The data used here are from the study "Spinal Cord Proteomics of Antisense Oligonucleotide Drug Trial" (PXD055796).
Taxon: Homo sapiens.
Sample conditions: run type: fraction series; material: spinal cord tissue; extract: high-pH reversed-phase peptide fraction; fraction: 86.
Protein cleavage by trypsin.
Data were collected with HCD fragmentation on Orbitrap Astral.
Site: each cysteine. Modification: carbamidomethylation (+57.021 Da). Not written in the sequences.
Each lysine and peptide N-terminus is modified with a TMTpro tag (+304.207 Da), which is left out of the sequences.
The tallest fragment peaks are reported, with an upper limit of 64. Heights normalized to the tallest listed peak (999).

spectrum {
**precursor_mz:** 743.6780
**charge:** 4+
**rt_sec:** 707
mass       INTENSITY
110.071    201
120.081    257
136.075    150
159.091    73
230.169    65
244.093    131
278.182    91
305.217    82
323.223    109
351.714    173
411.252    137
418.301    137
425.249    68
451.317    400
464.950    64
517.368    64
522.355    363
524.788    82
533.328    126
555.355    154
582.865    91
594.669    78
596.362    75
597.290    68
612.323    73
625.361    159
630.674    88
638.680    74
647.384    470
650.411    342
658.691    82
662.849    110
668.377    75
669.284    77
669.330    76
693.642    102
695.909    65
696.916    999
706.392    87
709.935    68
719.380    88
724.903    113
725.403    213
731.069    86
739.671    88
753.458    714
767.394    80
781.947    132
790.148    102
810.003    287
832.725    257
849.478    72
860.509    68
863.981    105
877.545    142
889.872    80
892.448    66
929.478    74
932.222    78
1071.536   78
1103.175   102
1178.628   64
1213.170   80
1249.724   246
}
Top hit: KAQEVEVLLSENEMLQAK
Estimated probability: 0.99
Elemental formula: C112[13C]21H226N26[15N]6O40S | Precursor error: -1.8 ppm | Bond coverage: 9 of 17 | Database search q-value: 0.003 | Protein match: GRIP1-associated protein 1 (GRIPAP1, Q4V328) | Taxon: Homo sapiens | Order taken from the database: K1-E4, S10-L15
Peak annotations:
451.317: y(1)
522.355: y(2)
650.411: y(3)
533.328: b(4)^2
582.865: b(5)^2
647.384: b(6)^2
696.916: b(7)^2
753.458: b(8)^2
810.003: b(9)^2
244.093: int. EN